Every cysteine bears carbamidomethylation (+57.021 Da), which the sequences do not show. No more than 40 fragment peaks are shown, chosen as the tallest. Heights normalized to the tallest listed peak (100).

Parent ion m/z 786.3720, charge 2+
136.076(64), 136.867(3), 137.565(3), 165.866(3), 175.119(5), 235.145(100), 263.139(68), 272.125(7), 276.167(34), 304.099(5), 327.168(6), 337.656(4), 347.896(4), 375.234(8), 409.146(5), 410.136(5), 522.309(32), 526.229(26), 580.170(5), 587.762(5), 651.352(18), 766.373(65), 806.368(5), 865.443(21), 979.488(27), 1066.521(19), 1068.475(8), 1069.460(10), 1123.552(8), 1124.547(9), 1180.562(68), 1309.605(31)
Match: VYEGGSNVDQ[+0.9840]FVTR (confidence 99%)
Calculated mass: 1570.7264 Da
Explained intensity: 85%
Backbone bonds with an ion: 12 of 13
Species: Homo sapiens
Observed mass: 1570.729 Da
Marked peaks: imm. Y (136.08), y1 (175.12), a2 (235.15), b2 (263.14), y2 (276.17), y3 (375.23), y4 (522.31), y5 (651.35), y6 (766.37), b8 (806.37), y7 (865.44), y8 (979.49), y9 (1066.52), y10 (1123.55), y10+i (1124.55), y11 (1180.56), y12 (1309.61)

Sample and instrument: The sample was taken from Homo sapiens. Proteins were proteolysed with trypsin. Fragmentation = HCD.